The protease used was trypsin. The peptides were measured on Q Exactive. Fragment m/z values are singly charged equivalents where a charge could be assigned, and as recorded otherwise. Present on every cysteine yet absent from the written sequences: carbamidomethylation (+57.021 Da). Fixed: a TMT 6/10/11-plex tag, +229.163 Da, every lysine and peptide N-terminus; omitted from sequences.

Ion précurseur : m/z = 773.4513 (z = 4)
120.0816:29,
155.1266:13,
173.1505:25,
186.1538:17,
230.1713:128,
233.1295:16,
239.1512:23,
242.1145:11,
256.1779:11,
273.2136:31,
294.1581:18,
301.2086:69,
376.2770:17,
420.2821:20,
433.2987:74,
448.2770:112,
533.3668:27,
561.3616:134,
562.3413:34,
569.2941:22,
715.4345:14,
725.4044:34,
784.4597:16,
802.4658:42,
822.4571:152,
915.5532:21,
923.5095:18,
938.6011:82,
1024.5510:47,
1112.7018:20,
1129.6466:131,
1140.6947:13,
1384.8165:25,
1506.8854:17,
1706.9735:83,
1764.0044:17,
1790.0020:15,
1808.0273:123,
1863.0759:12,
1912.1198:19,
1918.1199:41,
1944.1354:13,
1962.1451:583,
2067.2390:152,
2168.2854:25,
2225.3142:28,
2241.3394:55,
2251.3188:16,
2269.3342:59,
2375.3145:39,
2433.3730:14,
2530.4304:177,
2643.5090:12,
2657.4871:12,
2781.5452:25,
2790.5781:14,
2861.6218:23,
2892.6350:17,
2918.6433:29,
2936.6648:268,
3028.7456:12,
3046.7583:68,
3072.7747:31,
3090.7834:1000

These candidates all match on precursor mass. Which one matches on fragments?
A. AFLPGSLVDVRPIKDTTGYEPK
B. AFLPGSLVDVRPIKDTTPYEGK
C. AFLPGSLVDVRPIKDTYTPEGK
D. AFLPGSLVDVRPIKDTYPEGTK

Option B.

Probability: 99%
What each peak is: 120.0816 F immonium; 230.1713 cleaved tag; 242.1145 internal-PGS; 256.1779 internal-VR; 273.2136 a1; 301.2086 b1; 376.2770 y1; 420.2821 a2; 433.2987 y2; 448.2770 b2; 533.3668 a3; 561.3616 b3; 562.3413 y3; 569.2941 internal-PGSLVD; 715.4345 b5; 725.4044 y4; 784.4597 b6-18; 802.4658 b6; 822.4571 y5; 915.5532 b7; 923.5095 y6; 1024.5510 y7; 1129.6466 b9; 1384.8165 b11; 1706.9735 y11; 1863.0759 y12; 1944.1354 y13-18; 1962.1451 y13; 2067.2390 b15; 2168.2854 b16; 2241.3394 a17; 2251.3188 b17-18; 2269.3342 b17; 2433.3730 y18; 2530.4304 y19; 2643.5090 y20; 2790.5781 y21; 3090.7834 parent